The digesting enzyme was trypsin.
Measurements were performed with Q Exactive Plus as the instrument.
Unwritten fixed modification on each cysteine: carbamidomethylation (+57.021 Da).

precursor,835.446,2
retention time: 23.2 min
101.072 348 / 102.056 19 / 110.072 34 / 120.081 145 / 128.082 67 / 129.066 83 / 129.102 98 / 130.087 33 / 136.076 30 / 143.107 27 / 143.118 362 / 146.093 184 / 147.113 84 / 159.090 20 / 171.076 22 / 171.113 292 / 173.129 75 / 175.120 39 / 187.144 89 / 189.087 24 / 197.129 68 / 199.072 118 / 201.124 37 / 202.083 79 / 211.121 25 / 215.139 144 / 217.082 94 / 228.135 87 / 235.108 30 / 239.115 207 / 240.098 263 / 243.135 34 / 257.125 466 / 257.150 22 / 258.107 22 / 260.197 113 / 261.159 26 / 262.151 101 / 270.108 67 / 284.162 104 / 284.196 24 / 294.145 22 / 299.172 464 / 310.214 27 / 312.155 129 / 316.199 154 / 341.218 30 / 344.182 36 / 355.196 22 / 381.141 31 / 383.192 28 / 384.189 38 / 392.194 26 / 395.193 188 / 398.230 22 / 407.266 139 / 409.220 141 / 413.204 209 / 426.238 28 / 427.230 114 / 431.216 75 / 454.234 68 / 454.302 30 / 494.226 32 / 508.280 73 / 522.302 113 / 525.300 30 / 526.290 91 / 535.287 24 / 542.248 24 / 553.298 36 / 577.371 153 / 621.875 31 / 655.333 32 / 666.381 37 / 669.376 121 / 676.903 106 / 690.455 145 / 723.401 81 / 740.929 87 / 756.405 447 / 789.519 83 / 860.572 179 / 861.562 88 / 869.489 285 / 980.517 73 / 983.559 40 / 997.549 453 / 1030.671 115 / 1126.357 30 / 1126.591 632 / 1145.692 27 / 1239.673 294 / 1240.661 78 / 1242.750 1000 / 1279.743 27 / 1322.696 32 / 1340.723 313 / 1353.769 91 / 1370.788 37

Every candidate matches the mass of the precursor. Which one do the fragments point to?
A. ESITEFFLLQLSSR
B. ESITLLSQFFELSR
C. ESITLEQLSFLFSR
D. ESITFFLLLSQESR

Answer: C
b and y ions matched in the spectrum: 6 for A, 7 for B, 13 for C and 6 for D.

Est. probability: 99%
Matched peaks: 175.120 [y1], 262.151 [y2], 409.220 [y3], 522.302 [y4], 669.376 [y5], 756.405 [y6], 869.489 [y7], 997.549 [y8], 1126.591 [y9], 1239.673 [y10], 1340.723 [y11], 217.082 [b2], 431.216 [b4], 392.194 [y3-NH3], 980.517 [y8-NH3], 199.072 [b2-H2O], 312.155 [b3-H2O], 413.204 [b4-H2O], 526.290 [b5-H2O], 655.333 [b6-H2O], 102.056 [a1], 189.087 [a2], 344.182 [int TLE], 101.072 [immonium Q], 120.081 [immonium F]